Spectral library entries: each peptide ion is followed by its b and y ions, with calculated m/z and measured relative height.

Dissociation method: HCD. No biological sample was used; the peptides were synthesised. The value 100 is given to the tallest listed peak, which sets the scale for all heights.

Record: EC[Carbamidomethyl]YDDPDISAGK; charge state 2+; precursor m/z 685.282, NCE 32
147.113 6 y1
204.134 19 y2
275.171 15 y3
290.081 31 b2
344.187 6 y7++
362.203 56 y4
453.144 1 b3
475.287 22 y5
540.746 2 y10++
590.314 8 y6
620.761 1 y11++
687.367 100 y7
802.394 26 y8
917.421 32 y9
1080.484 33 y10

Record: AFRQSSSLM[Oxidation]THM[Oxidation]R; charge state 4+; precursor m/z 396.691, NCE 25
175.119 10 y1
188.111 4 b3++
219.113 7 b2
230.110 4 y3++
252.140 8 b4++
280.634 7 y4++
295.656 8 b5++
303.142 2 y7+++
322.154 34 y2
354.152 29 y5++
375.214 15 b3
410.694 30 y6++
454.210 59 y7++
455.884 73 y11+++
459.213 20 y3
497.726 30 y8++
503.272 15 b4
504.906 100 y12+++
541.242 11 y9++
560.261 33 y4
590.305 11 b5
677.337 4 b6
707.296 19 y5
820.380 2 y6

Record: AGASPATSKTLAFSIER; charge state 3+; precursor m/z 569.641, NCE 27
129.066 8 b2
175.119 2 y1
200.103 11 b3
287.135 13 b4
304.162 1 y2
326.177 2 y5++
361.695 1 y6++
384.188 1 b5
417.246 3 y3
418.237 1 y7++
436.727 1 b10++
455.225 1 b6
468.761 1 y8++
493.269 1 b11++
504.278 10 y4
528.788 1 b12++
532.809 1 y9++
556.273 1 b7
576.325 2 y10++
626.848 9 y11++
643.305 1 b8
645.838 1 b14++
651.346 14 y5
662.367 9 y12++
702.380 5 b15++
710.893 100 y13++
722.383 16 y6
754.409 24 y14++
771.400 1 b9
789.928 12 y15++
818.439 17 y16++
835.467 4 y7
872.447 2 b10
936.515 8 y8
985.531 1 b11
1056.568 1 b12
1064.610 2 y9
1151.642 2 y10
1252.690 1 y11
1323.727 1 y12

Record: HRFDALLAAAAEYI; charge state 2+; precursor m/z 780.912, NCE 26
132.102 4 y1
295.165 26 y2
424.208 4 y3
427.238 4 b7++
462.756 17 b8++
495.245 2 y4
498.275 43 b9++
533.793 61 b10++
556.263 1 b4
566.282 2 y5
569.312 49 b11++
627.300 2 b5
633.833 100 b12++
708.356 1 y7
715.365 39 b13++
740.384 5 b6
853.468 10 b7
924.505 12 b8
995.542 17 b9
1066.579 13 b10
1137.616 11 b11
1266.659 23 b12
1267.657 11 y12

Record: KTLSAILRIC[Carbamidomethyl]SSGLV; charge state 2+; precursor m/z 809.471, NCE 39
118.086 26 y1
230.150 31 b2
231.170 18 y2
343.234 10 b3
430.266 8 b4
501.303 9 b5
578.847 8 b10++
614.387 16 b6
883.572 17 b8
891.472 30 y8
1004.556 58 y9
1117.640 49 y10
1188.677 47 y11
1243.719 19 b11
1275.709 100 y12
1387.773 12 b13
1388.793 54 y13
1489.841 22 y14

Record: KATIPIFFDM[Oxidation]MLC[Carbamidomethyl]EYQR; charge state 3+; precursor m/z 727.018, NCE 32
175.119 18 y1
200.139 4 b2
301.187 3 b3
303.178 11 y2
378.161 7 y5++
414.271 29 b4
434.703 4 y6++
466.241 24 y3
500.223 1 y7++
511.324 2 b5
517.289 2 b9++
573.741 1 y8++
590.807 4 b10++
595.283 27 y4
624.408 18 b6
656.327 3 b11++
755.314 100 y5
771.476 19 b7
868.398 51 y6
883.391 2 y13++
918.545 4 b8
999.439 23 y7
1033.572 14 b9
1146.474 4 y8
1180.607 10 b10
1261.501 5 y9
1311.648 7 b11
1408.569 2 y10

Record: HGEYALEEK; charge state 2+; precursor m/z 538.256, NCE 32
147.113 100 y1
195.088 45 b2
276.155 23 y2
558.231 35 b5
671.315 58 b6
752.383 32 y6
800.357 48 b7
929.400 24 b8
938.447 57 y8

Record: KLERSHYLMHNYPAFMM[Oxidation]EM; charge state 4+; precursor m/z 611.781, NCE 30
150.058 100 y1
242.186 4 b2
279.101 6 y2
426.136 6 y3
470.575 27 b11+++
524.930 35 b12+++
557.280 15 b13+++
579.808 12 b9++
580.959 89 b14+++
629.982 49 b15+++
648.338 26 b10++
705.359 33 b11++
786.891 50 b12++
835.417 14 b13++
870.936 85 b14++
944.470 89 b15++
1009.990 12 b16++

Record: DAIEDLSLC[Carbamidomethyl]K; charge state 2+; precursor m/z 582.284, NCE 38
147.113 18 y1
187.071 44 b2
300.155 15 b3
307.143 100 y2
420.228 24 y3
489.252 4 y8++
507.260 40 y4
620.344 26 y5
735.371 35 y6
864.413 52 y7
977.497 8 y8